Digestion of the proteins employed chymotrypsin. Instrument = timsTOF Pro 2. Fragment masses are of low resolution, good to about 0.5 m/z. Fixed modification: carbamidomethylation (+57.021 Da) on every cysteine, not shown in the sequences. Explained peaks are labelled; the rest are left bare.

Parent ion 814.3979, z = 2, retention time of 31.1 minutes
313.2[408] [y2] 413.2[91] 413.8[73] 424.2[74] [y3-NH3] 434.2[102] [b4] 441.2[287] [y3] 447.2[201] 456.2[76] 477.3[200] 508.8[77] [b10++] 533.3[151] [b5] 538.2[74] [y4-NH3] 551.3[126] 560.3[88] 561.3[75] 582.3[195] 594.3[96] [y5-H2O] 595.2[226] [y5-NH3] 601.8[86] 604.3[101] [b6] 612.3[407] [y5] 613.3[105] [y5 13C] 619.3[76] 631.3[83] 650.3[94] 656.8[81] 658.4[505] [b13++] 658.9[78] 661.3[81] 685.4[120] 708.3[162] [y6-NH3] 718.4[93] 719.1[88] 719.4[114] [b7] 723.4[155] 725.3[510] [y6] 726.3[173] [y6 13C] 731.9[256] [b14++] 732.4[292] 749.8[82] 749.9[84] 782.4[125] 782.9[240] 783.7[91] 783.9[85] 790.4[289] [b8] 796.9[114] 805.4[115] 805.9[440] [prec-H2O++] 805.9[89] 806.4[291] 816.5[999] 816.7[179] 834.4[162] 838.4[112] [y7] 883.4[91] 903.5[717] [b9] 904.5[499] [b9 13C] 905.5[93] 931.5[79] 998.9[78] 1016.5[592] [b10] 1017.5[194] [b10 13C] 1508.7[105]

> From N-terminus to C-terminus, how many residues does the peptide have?
Its length is 15 residues.

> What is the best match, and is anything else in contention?
- HAPQVADAILGNQM[+15.9949]F (0.99)

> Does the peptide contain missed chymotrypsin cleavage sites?
After L10; 1 in total.